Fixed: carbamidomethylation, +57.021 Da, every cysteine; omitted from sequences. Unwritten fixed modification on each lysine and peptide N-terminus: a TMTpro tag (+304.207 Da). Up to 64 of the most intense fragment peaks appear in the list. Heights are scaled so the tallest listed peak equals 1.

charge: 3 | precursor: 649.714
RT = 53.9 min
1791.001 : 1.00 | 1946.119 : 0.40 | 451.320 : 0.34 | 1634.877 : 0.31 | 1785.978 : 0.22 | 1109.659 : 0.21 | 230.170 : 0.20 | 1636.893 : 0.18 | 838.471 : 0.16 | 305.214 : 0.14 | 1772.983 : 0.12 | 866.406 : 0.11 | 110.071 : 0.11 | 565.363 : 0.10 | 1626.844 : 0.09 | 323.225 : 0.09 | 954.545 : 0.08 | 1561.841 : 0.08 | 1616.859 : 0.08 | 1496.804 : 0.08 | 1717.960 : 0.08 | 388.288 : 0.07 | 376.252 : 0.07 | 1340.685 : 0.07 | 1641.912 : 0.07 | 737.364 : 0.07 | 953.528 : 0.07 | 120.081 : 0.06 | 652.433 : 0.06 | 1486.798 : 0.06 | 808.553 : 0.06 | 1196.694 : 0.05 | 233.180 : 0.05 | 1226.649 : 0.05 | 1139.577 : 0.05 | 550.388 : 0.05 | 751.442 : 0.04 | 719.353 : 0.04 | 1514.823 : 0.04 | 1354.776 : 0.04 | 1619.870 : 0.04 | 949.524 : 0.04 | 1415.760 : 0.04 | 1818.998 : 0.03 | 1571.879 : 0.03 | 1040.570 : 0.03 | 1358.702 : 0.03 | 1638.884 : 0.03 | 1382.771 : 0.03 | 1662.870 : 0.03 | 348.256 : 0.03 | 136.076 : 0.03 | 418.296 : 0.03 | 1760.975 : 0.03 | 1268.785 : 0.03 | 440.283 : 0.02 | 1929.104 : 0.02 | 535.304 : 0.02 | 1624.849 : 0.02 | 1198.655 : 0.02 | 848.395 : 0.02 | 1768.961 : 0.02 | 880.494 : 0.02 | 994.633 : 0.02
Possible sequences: {"AKWDSWNK": "99%"}
Formula: C72[13C]21H142N16[15N]6O22; Bond coverage: 7 of 7; Observed mass: 1946.120 Da; Order not shown by the fragments: none
Labelled peaks: {"whole tag": 305.214, "a1": 348.256, "b1": 376.252, "y1": 451.320, "y2": 565.363, "y3": 751.442, "b2": 808.553, "y4": 838.471, "b3": 994.633, "b4": 1109.659, "y6": 1139.577, "b5": 1196.694, "a6": 1354.776, "b6": 1382.771, "b7": 1496.804, "y7": 1571.879}

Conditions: Sample: Rattus norvegicus. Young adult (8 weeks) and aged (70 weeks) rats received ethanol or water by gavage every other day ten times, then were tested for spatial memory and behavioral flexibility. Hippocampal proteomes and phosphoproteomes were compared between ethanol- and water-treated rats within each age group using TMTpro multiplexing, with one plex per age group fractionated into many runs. Sample details: material: hippocampus; time: young adult (8 weeks old at start); tmt mix: ethanol gavage and water gavage rats; fraction: 17. Enzyme used for proteolysis: trypsin. The experiment used Q Exactive HF as its mass spectrometer.